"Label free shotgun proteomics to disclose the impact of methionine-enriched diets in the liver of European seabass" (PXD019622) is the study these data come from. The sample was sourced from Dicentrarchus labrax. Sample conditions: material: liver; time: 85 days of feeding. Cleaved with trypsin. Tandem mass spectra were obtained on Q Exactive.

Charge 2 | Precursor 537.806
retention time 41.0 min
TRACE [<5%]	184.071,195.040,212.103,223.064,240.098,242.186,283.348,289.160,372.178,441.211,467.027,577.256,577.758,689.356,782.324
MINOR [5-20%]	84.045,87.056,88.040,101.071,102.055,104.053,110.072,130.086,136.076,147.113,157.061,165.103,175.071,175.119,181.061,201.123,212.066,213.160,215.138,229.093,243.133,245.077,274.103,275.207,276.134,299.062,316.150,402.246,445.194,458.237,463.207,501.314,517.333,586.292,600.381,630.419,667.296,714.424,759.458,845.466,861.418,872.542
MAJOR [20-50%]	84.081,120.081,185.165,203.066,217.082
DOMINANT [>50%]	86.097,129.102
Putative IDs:
1. SDLELELKK (very high, 99%)
Chemical formula: C47H83N11O17; Calculated monoisotopic mass: 1073.5968 Da; Explained intensity: 46%; Bonds covered: 6 of 8; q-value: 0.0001; Residues the ladder does not order: S1-D2, E6-L7
Assignments: immonium E-18 (84.05); immonium K-17 (84.08); immonium L/I (86.10); immonium D (88.04); immonium E (102.06); y1-18 (129.10); y1-17 (130.09); y1 (147.11); a2 (175.07); b2 (203.07); y2 (275.21); b3 (316.15); internal ELE (372.18); b4 (445.19); y4 (517.33); y5 (630.42); y6 (759.46); y7 (872.54)